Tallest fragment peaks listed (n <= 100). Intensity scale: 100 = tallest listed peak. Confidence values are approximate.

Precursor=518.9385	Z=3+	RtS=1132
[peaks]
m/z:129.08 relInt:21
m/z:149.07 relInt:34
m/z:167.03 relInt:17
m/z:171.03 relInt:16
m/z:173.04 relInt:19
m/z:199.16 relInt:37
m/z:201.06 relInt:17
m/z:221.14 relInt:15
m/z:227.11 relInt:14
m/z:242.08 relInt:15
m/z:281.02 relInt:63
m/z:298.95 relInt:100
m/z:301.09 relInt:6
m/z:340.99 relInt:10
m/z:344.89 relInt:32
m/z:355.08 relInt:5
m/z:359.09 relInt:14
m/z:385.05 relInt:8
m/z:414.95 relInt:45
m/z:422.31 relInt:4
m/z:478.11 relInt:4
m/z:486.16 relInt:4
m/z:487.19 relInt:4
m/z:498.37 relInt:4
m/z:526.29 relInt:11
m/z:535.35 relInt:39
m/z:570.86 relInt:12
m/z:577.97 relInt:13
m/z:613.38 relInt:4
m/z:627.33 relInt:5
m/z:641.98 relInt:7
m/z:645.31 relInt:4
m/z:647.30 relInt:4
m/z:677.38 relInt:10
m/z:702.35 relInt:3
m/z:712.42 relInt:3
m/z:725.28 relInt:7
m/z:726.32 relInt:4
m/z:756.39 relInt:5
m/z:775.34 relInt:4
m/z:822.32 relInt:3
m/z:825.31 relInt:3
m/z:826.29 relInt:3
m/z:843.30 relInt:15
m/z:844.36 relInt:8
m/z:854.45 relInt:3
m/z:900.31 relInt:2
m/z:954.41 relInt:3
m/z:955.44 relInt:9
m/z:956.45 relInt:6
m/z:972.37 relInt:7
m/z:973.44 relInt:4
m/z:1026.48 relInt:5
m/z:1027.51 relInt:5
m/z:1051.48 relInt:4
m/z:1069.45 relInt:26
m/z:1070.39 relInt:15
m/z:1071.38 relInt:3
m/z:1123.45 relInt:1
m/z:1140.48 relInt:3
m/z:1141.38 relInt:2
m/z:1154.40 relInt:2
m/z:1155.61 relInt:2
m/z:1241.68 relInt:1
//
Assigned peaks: {"385.05": "y3", "627.33": "y5", "756.39": "y6", "843.30": "y7", "422.31": "y7 2+", "972.37": "y8", "1069.45": "y9", "535.35": "y9 2+", "1140.48": "y10", "570.86": "y10 2+", "1241.68": "y11", "227.11": "b2", "486.16": "b5", "129.08": "y1-H2O", "825.31": "y7-H2O", "954.41": "y8-H2O", "955.44": "y8-NH3", "1051.48": "y9-H2O", "526.29": "y9-H2O 2+", "645.31": "b12-H2O 2+", "199.16": "a2", "414.95": "b4 or y11 3+", "844.36": "y7 iso1", "956.45": "y8-NH3 iso1", "973.44": "y8 iso1", "1070.39": "y9 iso1", "1141.38": "y10 iso1"}
Interpretation: ILSTAPESELEHTK
Confidence: 0.70
Alternatives: ILSTAPESEIEHTK, 0.25
Leucine and isoleucine cannot be told apart here.

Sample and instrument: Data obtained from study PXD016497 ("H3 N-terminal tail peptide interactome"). Origin (species): Xenopus laevis. Recorded for this sample: material: egg extract; extract: biotinylated H3.3 N-terminal tail peptide pull-down, streptavidin beads. Protein cleavage by trypsin. Spectra were recorded on Orbitrap Fusion using HCD fragmentation. The fragment scans are low resolution (about ±0.5 m/z).